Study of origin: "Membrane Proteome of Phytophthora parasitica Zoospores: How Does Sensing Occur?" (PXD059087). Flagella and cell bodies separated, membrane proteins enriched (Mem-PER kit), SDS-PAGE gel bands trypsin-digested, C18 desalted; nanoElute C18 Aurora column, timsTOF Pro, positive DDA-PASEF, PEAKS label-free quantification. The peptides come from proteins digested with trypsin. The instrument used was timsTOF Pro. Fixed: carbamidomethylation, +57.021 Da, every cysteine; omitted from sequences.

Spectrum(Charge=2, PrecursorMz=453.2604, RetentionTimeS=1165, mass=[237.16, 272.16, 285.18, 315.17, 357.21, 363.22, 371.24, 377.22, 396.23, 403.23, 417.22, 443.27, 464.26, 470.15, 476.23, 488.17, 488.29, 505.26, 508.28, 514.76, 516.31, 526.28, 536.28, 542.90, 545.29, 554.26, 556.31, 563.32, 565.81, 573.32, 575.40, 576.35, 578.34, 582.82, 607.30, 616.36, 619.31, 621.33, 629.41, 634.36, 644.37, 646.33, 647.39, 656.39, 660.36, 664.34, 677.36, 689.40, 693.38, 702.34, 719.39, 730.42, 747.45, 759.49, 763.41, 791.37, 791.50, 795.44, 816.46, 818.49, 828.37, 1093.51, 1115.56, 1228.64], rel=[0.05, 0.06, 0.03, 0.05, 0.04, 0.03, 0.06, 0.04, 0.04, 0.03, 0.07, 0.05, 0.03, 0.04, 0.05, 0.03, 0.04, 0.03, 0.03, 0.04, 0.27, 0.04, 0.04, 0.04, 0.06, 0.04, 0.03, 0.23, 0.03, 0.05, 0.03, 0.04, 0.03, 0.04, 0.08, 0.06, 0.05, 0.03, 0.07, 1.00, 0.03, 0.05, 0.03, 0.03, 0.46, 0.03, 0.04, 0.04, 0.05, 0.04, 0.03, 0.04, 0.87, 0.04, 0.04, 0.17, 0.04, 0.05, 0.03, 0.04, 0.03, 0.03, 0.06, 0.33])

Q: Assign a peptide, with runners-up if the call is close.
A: SALASVVMK
P(correct): 95%

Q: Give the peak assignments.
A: b3 = 272.16, y3 = 377.22, int SVVM = 417.22, y5 = 563.32, y6-H2O = 616.36, y6 = 634.36, y7-NH3 = 730.42, y7 = 747.45, y8 = 818.49